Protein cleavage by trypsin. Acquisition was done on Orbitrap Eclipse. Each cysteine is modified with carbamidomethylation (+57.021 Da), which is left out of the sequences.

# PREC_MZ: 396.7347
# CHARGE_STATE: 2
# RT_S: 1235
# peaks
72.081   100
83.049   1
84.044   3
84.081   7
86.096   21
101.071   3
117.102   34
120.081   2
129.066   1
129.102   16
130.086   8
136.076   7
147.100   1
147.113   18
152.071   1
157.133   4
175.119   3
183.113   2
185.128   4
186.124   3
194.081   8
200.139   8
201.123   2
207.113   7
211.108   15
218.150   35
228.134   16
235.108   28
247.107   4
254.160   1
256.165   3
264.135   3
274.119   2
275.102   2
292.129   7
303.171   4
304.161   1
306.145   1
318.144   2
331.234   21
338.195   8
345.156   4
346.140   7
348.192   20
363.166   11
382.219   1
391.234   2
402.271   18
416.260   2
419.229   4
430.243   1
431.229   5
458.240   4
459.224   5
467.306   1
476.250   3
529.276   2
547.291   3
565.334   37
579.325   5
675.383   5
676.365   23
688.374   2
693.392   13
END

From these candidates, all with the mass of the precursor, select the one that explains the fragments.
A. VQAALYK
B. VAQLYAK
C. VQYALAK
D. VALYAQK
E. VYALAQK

C fits best.

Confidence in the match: 99%
Annotated peaks: 72.081 -> Imm-V, 84.044 -> Imm-Q-NH3, 84.081 -> Imm-K-NH3, 86.096 -> Imm-L/I, 101.071 -> Imm-Q, 129.102 -> y1-H2O, 130.086 -> y1-NH3, 136.076 -> Imm-Y, 147.113 -> y1, 157.133 -> int AL-CO, 185.128 -> int AL, 200.139 -> a2, 201.123 -> y2-NH3, 207.113 -> int YA-CO, 211.108 -> b2-NH3, 218.150 -> y2, 228.134 -> b2, 235.108 -> int YA, 256.165 -> int ALA, 264.135 -> int QY-CO, 292.129 -> int QY, 331.234 -> y3, 348.192 -> int YAL, 363.166 -> int QYA, 402.271 -> y4, 419.229 -> int YALA, 476.250 -> int QYAL, 565.334 -> y5, 676.365 -> y6-NH3, 693.392 -> y6